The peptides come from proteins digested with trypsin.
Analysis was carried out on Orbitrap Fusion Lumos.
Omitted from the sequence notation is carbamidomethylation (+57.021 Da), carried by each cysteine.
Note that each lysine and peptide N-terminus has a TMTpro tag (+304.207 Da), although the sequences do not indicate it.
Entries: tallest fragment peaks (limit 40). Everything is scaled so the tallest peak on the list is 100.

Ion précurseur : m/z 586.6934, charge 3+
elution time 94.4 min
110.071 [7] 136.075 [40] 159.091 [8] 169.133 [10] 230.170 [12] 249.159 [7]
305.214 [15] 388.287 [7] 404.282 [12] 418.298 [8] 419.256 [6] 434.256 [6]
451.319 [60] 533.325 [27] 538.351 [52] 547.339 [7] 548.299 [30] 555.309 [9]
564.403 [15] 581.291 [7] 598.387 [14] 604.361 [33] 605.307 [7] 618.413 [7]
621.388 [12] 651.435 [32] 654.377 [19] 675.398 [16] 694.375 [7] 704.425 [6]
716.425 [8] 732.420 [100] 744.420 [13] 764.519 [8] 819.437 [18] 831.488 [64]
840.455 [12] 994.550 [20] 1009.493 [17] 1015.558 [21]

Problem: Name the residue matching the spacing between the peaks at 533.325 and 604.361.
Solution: The gap equals 71.036 and corresponds to alanine (A), which has a residue mass of 71.037.

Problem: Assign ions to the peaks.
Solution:
- 451.319: y1
- 538.351: y2
- 651.435: y3
- 764.519: y4
- 404.282: b1
- 533.325: b2
- 604.361: b3
- 732.420: b4
- 831.488: b5
- 994.550: b6
- 704.425: a4
- 136.075: imm. Y
- 305.214: whole tag

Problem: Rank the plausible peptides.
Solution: VEAQVYILSK
Match confidence: secure

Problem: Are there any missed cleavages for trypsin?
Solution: None were missed.